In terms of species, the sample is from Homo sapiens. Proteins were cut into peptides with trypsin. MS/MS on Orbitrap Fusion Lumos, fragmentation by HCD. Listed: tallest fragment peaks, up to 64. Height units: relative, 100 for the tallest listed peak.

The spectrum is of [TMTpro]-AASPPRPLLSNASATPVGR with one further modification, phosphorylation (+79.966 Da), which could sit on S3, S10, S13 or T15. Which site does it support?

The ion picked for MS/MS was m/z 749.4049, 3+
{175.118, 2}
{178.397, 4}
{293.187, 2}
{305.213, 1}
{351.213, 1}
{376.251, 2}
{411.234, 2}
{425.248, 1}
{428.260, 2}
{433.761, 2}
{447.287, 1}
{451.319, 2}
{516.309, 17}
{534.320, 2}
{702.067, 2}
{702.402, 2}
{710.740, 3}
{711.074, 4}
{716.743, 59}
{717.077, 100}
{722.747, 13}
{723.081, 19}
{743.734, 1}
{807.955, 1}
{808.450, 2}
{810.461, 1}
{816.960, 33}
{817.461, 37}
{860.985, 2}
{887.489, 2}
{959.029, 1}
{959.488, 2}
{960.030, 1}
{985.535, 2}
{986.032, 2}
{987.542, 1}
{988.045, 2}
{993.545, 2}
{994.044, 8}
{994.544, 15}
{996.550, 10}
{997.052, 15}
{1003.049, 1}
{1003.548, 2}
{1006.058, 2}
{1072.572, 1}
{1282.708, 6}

Assigned site S3: [TMTpro]-AAS[Phospho]PPRPLLSNASATPVGR. Modification at S3 explains y16(2+) at 816.960, y10 at 959.488 and y13 at 1282.708; modification at S10 does not. y16(2+) at 816.960, y10 at 959.488 and y13 at 1282.708 can be explained by S3 but not by S13. Judged by y16(2+) at 816.960, y10 at 959.488 and y13 at 1282.708, the fit is to S3 and not to T15.

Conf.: high, 99%
Annotation:
175.118 → y1
305.213 → intact tag
351.213 → int PPR
376.251 → b1
411.234 → y4-NH3
428.260 → y4
433.761 → b6-H3PO4(2+)
447.287 → b2
516.309 → b3-H3PO4
716.743 → parent-H3PO4(3+)
717.077 → parent-H3PO4(3+) isotope
807.955 → y16-H2O(2+)
808.450 → y16-NH3(2+)
810.461 → b14-H3PO4(2+)
816.960 → y16(2+)
817.461 → y16(2+) isotope
860.985 → b15-H3PO4(2+)
959.488 → y10
1072.572 → y11
1282.708 → y13